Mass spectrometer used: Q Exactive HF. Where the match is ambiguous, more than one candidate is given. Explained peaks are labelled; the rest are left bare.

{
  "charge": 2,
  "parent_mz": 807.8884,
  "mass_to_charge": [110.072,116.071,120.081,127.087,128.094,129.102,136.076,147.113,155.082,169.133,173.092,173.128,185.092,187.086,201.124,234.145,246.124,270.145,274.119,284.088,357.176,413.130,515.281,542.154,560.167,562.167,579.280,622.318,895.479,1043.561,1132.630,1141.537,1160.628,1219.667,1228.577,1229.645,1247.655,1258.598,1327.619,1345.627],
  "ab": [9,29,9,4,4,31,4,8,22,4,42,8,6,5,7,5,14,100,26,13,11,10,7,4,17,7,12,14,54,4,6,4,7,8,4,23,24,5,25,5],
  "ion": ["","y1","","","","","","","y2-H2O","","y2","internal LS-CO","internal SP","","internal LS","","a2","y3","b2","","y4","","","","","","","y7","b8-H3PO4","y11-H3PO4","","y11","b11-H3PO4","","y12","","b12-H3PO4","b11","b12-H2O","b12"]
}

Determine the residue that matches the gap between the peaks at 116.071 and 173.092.
Gap 57.021: glycine (G), residue mass 57.021.

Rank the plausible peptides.
SWLSPRVS[+79.9663]PPASPGP
ID confidence: 0.95

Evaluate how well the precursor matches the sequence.
m/z calculated: 807.8874. Resulting error: +1.2 ppm.

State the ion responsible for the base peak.
m/z 270.145 corresponds to y3, i.e. the last 3 residues (PGP), charge 1+.

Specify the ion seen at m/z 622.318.
The ion y7 accounts for m/z 622.318: the last 7 residues (PPASPGP), charge 1+.

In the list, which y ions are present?
y1, y2, y3, y4, y7, y11 and y12.